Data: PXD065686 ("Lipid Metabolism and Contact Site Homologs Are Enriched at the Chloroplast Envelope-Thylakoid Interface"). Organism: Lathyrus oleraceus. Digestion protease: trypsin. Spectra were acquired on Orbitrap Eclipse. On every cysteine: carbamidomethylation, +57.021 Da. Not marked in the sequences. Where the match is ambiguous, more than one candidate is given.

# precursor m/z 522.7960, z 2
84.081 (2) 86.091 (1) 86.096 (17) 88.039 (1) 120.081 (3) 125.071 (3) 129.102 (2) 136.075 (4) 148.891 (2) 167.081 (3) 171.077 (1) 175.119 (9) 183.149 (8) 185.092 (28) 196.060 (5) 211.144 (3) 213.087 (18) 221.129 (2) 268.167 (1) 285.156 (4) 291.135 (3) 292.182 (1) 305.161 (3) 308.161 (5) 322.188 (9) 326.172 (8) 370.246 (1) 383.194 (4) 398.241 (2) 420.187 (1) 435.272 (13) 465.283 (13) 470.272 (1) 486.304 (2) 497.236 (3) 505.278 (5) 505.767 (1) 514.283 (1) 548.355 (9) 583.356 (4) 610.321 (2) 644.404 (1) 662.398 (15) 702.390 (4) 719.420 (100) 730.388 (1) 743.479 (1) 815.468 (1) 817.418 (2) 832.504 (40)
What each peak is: 175.119 -> y1 | 322.188 -> y2 | 435.272 -> y3 | 548.355 -> y4 | 662.398 -> y5 | 719.420 -> y6 | 832.504 -> y7 | 465.283 -> y8 2+ | 213.087 -> b2 | 326.172 -> b3 | 383.194 -> b4 | 497.236 -> b5 | 610.321 -> b6 | 305.161 -> y2-NH3 | 702.390 -> y6-NH3 | 308.161 -> b3-H2O | 88.039 -> a1 | 185.092 -> a2 | 514.283 -> parent-NH3 2+ | 183.149 -> int. PL-CO | 211.144 -> int. PL | 268.167 -> int. PLG | 285.156 -> int. LGN | 398.241 -> int. LGNL | 86.096 -> imm(L/I) | 120.081 -> imm(F)
Putative peptide: DPLGNLIFR
Assignment confidence: 99%
Mods: none; Precursor error: +1.0 ppm; Share of listed intensity explained: 87%; Backbone bonds with an ion: 8 of 8; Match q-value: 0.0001; From protein: HNH nuclease domain-containing protein (KIW84_041654, A0A9D5ALM9); Residues: 102-110; Taxon: Pisum sativum; Neutral mass: 1043.577 Da; Order not shown by the fragments: none